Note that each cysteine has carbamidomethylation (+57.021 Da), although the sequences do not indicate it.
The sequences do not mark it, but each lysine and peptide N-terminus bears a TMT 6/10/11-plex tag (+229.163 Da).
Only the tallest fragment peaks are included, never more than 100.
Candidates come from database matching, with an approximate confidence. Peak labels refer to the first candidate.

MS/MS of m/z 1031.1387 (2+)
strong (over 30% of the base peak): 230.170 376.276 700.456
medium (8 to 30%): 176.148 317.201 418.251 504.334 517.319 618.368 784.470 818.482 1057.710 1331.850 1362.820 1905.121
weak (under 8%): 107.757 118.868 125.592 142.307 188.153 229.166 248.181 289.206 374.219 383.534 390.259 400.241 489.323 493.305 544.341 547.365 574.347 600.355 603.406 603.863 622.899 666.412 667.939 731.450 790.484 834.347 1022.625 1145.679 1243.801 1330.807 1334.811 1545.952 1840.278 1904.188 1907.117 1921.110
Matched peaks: 230.170 (tag ion), 289.206 (a1), 317.201 (b1), 376.276 (y1), 390.259 (a2), 400.241 (b2-18), 418.251 (b2), 489.323 (a3), 504.334 (y2), 517.319 (b3), 544.341 (int WK), 600.355 (b4-18), 603.406 (y3), 618.368 (b4), 700.456 (y4), 731.450 (b5), 790.484 (a6), 818.482 (b6), 1022.625 (precursor-17^2), 1057.710 (y5), 1243.801 (y6)
Interpretation: STVTLSWKPVQK
Reliability: 99%
Close rivals: none in contention
Modifications: only the fixed ones
Molecular formula: C87[13C]12H164N19[15N]3O24
Mass error: +1.3 ppm
Share of listed intensity explained: 69%
Backbone bonds with an ion: 11 of 11
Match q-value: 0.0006
Organism: Homo sapiens
Neutral mass: 2060.263 Da
Order taken from the database: none

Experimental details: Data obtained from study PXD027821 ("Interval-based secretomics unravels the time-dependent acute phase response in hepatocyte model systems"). Source species: Homo sapiens. Conditions of this sample: material: secretome (cell culture supernatant). Proteins were subjected to digestion with trypsin. The experiment used Q Exactive as its mass spectrometer.